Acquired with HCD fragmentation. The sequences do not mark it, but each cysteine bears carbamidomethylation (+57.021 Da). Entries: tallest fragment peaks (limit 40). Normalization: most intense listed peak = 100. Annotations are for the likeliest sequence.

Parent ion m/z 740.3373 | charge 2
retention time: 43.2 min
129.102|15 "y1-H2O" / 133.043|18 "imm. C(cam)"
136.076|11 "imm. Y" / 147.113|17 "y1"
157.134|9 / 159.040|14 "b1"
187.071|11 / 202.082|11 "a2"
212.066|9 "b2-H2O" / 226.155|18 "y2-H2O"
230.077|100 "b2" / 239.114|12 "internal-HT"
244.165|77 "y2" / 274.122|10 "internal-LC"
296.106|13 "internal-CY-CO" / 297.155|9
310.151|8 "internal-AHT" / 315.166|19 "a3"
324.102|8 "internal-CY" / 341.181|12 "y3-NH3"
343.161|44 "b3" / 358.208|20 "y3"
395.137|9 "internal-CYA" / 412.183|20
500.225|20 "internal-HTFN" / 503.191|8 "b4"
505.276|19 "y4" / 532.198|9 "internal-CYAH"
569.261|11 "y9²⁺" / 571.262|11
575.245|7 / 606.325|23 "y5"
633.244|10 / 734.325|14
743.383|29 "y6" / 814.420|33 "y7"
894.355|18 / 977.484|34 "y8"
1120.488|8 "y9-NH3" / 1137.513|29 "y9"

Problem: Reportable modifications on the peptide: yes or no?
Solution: Yes: carbamylation on the N-terminus.

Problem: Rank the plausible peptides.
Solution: (+43.01)-DALCYAHTFNPK (99%)

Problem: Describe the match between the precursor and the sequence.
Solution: The theoretical value, m/z 740.3379, yields a relative error of -0.8 ppm.

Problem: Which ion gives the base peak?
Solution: Assignment for m/z 230.077: b2, i.e. the first 2 residues (DA), charge 1+.